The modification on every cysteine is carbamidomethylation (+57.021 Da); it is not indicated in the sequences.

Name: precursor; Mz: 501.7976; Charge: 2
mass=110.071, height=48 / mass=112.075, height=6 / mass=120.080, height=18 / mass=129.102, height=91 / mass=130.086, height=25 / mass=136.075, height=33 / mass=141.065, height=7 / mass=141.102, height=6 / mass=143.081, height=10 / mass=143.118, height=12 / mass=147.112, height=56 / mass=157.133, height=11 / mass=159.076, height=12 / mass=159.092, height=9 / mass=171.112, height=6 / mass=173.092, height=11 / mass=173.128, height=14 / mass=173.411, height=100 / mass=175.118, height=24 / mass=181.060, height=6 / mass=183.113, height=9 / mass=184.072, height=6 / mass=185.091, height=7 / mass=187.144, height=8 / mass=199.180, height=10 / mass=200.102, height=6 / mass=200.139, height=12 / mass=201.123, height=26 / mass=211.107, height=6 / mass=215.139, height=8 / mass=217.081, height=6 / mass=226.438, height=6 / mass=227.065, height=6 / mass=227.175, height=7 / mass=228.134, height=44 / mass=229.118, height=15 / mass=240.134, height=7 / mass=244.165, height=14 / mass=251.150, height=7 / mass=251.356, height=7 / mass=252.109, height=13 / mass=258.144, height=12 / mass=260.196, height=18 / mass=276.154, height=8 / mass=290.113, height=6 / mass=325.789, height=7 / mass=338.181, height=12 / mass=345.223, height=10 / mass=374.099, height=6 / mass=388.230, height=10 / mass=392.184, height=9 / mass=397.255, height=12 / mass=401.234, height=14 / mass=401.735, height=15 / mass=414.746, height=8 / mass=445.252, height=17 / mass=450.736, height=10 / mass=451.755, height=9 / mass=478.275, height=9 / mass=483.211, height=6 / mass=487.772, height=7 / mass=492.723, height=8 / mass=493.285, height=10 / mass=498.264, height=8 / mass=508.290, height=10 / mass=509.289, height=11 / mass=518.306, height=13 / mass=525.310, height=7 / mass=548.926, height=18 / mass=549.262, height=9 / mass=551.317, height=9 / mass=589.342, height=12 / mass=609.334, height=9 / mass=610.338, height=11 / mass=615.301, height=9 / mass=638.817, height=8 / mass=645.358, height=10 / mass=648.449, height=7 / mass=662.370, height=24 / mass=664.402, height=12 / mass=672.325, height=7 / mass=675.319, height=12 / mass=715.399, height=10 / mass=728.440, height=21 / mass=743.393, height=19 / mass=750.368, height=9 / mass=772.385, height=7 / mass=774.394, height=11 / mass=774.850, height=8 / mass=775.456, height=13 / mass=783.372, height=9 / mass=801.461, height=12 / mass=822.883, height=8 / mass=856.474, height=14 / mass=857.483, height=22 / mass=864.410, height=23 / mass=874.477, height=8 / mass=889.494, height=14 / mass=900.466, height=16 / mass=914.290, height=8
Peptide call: LNLHQHLK 0.99
Formula: C45H75N15O11; Theoretical neutral mass: 1001.5770 Da; Error: +3.6 ppm; Bonds covered: 7 of 7; Precursor neutral mass: 1001.581 Da; Peptide ends: one end was not made by the enzyme; Order not fixed by the main ion series: none
Marked peaks: 110.071 -> imm. H, 129.102 -> y1-18, 130.086 -> y1-17, 147.112 -> y1, 200.139 -> a2, 211.107 -> b2-17, 228.134 -> b2, 260.196 -> y2, 388.230 -> y6(2+), 397.255 -> y3, 445.252 -> y7(2+), 478.275 -> b4, 493.285 -> precursor-17(2+), 508.290 -> y4-17, 525.310 -> y4, 662.370 -> y5, 715.399 -> a6, 743.393 -> b6, 775.456 -> y6, 856.474 -> b7, 889.494 -> y7

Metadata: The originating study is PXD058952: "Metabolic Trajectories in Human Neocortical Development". The sample originates from Homo sapiens. The proteins underwent trypsin digestion. Mass spectrometer: Orbitrap Fusion. Fragmentation method: HCD.